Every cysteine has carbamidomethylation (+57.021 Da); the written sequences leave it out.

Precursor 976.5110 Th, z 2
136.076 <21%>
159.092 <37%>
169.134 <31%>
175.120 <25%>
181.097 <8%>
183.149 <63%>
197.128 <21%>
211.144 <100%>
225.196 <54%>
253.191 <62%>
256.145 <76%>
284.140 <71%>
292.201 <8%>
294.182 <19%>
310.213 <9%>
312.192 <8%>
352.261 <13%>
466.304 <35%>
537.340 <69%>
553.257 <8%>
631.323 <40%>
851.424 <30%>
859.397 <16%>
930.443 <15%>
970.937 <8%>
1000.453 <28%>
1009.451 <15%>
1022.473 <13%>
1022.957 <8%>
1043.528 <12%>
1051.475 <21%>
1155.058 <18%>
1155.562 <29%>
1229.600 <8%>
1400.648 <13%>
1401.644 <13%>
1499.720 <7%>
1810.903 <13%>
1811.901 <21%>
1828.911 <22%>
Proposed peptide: (+26.02)-ILVNAWWLANNPNSWK
Probability correct: 0.90
Next best: n/a
Bonds covered: 9 of 15
Precursor neutral mass: 1951.007 Da
Residues the ladder does not order: I1-L2, P12-K16
Fragment matches: W immonium = 159.092, a2 = 225.196, b2 = 253.191, b3 = 352.261, b4 = 466.304, b5 = 537.340, y5 = 631.323, y7 = 859.397, y8 = 930.443, y9 = 1043.528, y10 = 1229.600

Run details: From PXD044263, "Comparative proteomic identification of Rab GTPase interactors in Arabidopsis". In terms of species, the sample is from Arabidopsis thaliana. Recorded for this sample: strain: Col-0; material: roots; treatment: naphthyl acetic acid; dose: 5 µM; time: 3 days after treatment (17 days growth); medium: 0.3x Murashige and Skoog, 1% sucrose, liquid; extract: anti-GFP co-immunoprecipitation of crosslinked microsomes. The sample was digested using trypsin. Acquisition instrument: Q Exactive.